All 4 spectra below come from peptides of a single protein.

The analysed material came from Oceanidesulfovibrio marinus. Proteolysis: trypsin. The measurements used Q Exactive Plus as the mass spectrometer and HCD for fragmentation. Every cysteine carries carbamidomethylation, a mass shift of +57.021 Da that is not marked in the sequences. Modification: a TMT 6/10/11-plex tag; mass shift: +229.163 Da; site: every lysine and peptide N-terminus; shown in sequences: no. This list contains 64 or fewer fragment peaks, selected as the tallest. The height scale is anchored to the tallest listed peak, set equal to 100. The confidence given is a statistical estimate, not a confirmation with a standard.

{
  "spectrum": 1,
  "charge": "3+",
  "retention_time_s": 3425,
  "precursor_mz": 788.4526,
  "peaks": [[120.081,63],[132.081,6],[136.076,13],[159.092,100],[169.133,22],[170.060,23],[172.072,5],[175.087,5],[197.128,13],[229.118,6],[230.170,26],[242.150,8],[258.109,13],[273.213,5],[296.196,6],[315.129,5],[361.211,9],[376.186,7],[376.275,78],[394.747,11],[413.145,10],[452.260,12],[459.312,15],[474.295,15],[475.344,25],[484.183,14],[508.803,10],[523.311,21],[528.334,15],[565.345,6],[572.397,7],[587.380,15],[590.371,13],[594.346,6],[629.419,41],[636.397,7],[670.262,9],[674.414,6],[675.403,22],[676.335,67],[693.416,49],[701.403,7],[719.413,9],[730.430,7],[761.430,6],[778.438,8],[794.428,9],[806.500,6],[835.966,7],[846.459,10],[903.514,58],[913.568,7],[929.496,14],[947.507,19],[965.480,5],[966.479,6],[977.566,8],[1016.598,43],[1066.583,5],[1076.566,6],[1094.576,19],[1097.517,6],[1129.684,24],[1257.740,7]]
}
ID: GLQFLDLIQEGNIGLM(ox)K [99%]
Ion assignments:
y1 376.275
y2 523.311
y3 636.397
y4 693.416
y5 806.500
y7 977.566
b3 528.334
b4 675.403
b6 903.514
b7 1016.598
b8 1129.684
b9 1257.740
y2-CH4SO 459.312
y3-CH4SO 572.397
y4-CH4SO 629.419
y6-NH3++ 452.260
y7-CH4SO 913.568
y13-H2O++ 835.966
int(QEG) 315.129
int(FLD) 376.186
imm(F) 120.081
whole tag 230.170

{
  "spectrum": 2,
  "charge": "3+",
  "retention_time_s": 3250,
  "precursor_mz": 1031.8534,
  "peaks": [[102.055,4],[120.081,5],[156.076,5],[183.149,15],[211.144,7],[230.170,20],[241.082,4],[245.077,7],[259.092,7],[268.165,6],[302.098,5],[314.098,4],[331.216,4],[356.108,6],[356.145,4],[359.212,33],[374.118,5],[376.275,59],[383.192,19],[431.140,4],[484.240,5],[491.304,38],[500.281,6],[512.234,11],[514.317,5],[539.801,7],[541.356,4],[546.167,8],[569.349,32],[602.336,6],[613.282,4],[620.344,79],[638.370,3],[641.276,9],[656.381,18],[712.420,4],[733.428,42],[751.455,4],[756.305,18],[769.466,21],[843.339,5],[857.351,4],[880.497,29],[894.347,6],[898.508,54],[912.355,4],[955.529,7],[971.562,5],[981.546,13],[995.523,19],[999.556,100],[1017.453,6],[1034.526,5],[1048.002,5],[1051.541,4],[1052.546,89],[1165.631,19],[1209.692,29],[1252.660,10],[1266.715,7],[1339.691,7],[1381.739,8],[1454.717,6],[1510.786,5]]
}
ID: EPISLETPIGDEEDSSLGDFIEDK [99%]
Ion assignments:
y1 376.275
y2 491.304
y3 620.344
y4 733.428
y5 880.497
y6 995.523
y7 1052.546
y8 1165.631
y9 1252.660
y10 1339.691
y11 1454.717
y17++ 1048.002
b1 359.212
b3 569.349
b4 656.381
b5 769.466
b6 898.508
b7 999.556
b9 1209.692
b10 1266.715
b11 1381.739
b12 1510.786
y3-H2O 602.336
y7-H2O 1034.526
b4-H2O 638.370
b5-H2O 751.455
b7-H2O 981.546
a1 331.216
a3 541.356
a7 971.562
int(PI-CO) 183.149
int(PI) 211.144
int(EE-H2O) 241.082
int(DE) 245.077
int(EE) 259.092
int(PIG) 268.165
int(GDE) 302.098
int(DEE-H2O) 356.108
int(DEE) 374.118
int(PIGD) 383.192
int(GDEE) 431.140
int(PIGDE) 512.234
int(PIGDEE) 641.276
imm(E) 102.055
imm(F) 120.081
whole tag 230.170

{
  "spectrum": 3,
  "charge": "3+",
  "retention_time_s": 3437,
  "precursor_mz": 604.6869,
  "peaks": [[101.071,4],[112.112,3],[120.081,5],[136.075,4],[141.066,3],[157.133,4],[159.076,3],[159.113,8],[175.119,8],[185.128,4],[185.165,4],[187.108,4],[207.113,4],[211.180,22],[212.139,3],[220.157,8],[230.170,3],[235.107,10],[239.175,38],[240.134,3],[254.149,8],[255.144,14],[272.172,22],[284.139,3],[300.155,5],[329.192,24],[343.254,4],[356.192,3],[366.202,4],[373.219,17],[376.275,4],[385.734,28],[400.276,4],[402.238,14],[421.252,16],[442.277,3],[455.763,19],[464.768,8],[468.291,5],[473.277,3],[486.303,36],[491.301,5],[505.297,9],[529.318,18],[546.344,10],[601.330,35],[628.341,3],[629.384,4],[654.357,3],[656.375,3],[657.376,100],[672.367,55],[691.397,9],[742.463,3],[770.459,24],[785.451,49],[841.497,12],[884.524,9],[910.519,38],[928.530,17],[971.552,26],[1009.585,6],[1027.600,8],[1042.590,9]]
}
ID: LGEQIASVLADLTPR [99%]
Ion assignments:
y1 175.119
y2 272.172
y3 373.219
y4 486.303
y5 601.330
y6 672.367
y7 785.451
y8 884.524
y9 971.552
y10 1042.590
b1 343.254
b2 400.276
b3 529.318
b4 657.376
b5 770.459
b6 841.497
b7 928.530
b8 1027.600
y2-NH3 255.144
y3-NH3 356.192
y4-H2O 468.291
y6-H2O 654.357
b7-H2O 910.519
b8-H2O 1009.585
a4 629.384
a5 742.463
int(AS-H2O) 141.066
int(IA-CO) 157.133
int(AS) 159.076
int(SV-CO) 159.113
int(IA) 185.128
int(SV) 187.108
int(LAD) 300.155
imm(Q) 101.071
whole tag 230.170

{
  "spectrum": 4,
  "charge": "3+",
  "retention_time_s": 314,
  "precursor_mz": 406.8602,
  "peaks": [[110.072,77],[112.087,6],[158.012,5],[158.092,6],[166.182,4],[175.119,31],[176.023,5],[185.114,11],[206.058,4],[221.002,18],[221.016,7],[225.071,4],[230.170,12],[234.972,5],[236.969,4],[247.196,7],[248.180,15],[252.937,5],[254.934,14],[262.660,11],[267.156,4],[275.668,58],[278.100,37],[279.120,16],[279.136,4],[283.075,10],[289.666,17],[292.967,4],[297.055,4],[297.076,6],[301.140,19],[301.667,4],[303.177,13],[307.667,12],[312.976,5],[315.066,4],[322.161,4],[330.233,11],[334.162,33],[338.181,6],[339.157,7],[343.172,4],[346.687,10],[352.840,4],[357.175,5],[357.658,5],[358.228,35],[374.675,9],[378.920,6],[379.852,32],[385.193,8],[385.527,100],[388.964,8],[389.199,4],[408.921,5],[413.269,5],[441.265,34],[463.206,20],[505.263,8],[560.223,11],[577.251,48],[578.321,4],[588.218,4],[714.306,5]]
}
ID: QM(ox)HNCQR [99%]
Ion assignments:
y1 175.119
y2 303.177
y3 463.206
y4 577.251
y5 714.306
y5++ 357.658
b1 358.228
b2 505.263
y1-NH3 158.092
y4-NH3 560.223
b2-CH4SO 441.265
b3-CH4SO 578.321
a1 330.233
prec-CH4SO+++ 385.527
imm(H) 110.072
imm(R-NH3) 112.087
whole tag 230.170

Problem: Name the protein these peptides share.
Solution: RNA polymerase sigma factor SigA (sigA, A0A6P1ZME2).

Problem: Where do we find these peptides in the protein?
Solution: QMHNCQR (256-262), GLQFLDLIQEGNIGLMK (374-390), EPISLETPIGDEEDSSLGDFIEDK (479-502), LGEQIASVLADLTPR (516-530).

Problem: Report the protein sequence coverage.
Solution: Out of 589 residues, 63; that is 11%.